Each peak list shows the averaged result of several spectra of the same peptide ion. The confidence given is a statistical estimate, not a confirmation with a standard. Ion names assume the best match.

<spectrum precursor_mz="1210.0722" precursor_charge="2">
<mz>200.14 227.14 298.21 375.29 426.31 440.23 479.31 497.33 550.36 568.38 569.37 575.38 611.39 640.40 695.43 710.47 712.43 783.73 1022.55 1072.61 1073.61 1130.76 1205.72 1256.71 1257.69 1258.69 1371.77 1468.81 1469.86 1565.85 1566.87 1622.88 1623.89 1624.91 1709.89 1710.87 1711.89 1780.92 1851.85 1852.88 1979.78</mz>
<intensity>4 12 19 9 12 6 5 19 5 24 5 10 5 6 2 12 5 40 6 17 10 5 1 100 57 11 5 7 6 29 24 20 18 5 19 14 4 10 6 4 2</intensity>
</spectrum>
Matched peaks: y3 (375.29), y5 (575.38), y10 (1072.61), y12 (1256.71), y13 (1371.77), y14 (1468.81), y15 (1565.85), y15^2 (783.73), y16 (1622.88), y17 (1709.89), y18 (1780.92), y19 (1851.85), b5 (440.23), b6 (497.33), b7 (568.38), b9 (710.47), b6-H2O (479.31), b7-H2O (550.36), a8 (611.39), b7 13C (569.37), y10 13C (1073.61), y12 13C (1257.69), y14 13C (1469.86), y15 13C (1566.87), y16 13C (1623.89), y17 13C (1710.87), y19 13C (1852.88)
Top candidate: AAPEAGAAASGPPDPSPLSAEAEAER
Probability correct: 99%
Other candidates: -
Modifications: none; Formula: C101H159N29O40; Intensity explained: 84%; Bonds covered: 13 of 25; Order not shown by the fragments: A1-A5, P15-S16, P17-E21, A22-E23, A24-R26

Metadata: Sample species: Zea mays. Spectra were acquired by HCD fragmentation. Fragment tolerance: 0.5 m/z.